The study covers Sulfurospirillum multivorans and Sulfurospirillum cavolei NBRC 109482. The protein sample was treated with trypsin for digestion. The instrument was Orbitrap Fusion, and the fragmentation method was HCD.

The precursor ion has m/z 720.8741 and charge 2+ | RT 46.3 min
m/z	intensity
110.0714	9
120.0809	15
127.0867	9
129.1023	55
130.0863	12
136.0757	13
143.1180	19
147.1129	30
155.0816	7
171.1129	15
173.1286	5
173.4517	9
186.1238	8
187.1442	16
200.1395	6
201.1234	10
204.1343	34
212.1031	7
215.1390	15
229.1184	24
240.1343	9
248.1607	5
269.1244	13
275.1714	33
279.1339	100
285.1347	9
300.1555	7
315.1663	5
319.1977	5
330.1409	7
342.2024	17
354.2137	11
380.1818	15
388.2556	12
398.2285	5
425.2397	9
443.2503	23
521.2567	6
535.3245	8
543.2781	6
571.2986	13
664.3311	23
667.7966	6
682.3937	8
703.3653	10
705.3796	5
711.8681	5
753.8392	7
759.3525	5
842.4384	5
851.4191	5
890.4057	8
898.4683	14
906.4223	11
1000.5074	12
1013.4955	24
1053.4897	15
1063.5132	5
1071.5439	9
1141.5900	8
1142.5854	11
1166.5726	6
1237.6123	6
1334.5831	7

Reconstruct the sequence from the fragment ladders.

The 2+ precursor ion, m/z 720.8741, has neutral mass 1439.734 Da.

y-ion series, C-terminus onward, starting at 19.018 (water plus a proton):
y1 147.1129: +128.0951 = K
y2 204.1343: +57.0214 = G
y3 275.1714: +71.0371 = A
y4 388.2556: +113.0842 = L/I
y5 535.3245: +147.0689 = F
y6 682.3937: +147.0692 = F
y8 898.4683: +216.0746 = a gap (could be D + T, or E + S, in either order)
y9 1013.4955: +115.0272 = D
y10 1141.5900: +128.0945 = K
Final y -> MH+: 299.15 = a gap (could be L/I + W, in either order)

Series: b; read from: N-terminus; start: a proton (1.007):
b2 171.1129: +170.1056 = a gap (could be A + V, or G + L/I, in either order)
b3 300.1555: +129.0426 = E
b5 543.2781: +243.1226 = a gap (could be D + K, or R + S, in either order)
b7 759.3525: +216.0744 = a gap (could be D + T, or E + S, in either order)
b8 906.4223: +147.0698 = F
b9 1053.4897: +147.0674 = F
b10 1166.5726: +113.0829 = L/I
b11 1237.6123: +71.0397 = A
Last b -> MH+ - H2O (whole peptide): 185.12 = a gap (could be G + K, in either order)

Sequence with mass gaps: {170.1056}EKD{216.0744}FFLAGK. L = Leu or Ile.

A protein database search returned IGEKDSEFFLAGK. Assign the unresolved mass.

IG accounts for the 170.1056 gap (calc. 170.106).
SE accounts for the 216.0744 gap (calc. 216.075).
Calculated mass 1439.730 Da; observed 1439.734 Da.

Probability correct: 99%
Interpreted peaks: 120.0809 is imm(F), 129.1023 is y1-18, 130.0863 is y1-17, 143.1180 is a2, 147.1129 is y1, 171.1129 is b2, 186.1238 is y2-18, 204.1343 is y2, 275.1714 is y3, 300.1555 is b3, 315.1663 is internal-GEK, 380.1818 is b7(2+), 388.2556 is y4, 535.3245 is y5, 543.2781 is b5, 571.2986 is y10(2+), 664.3311 is y12(2+), 682.3937 is y6, 711.8681 is precursor-18(2+), 759.3525 is b7, 898.4683 is y8, 906.4223 is b8, 1013.4955 is y9, 1053.4897 is b9, 1141.5900 is y10, 1142.5854 is y10 13C, 1166.5726 is b10, 1237.6123 is b11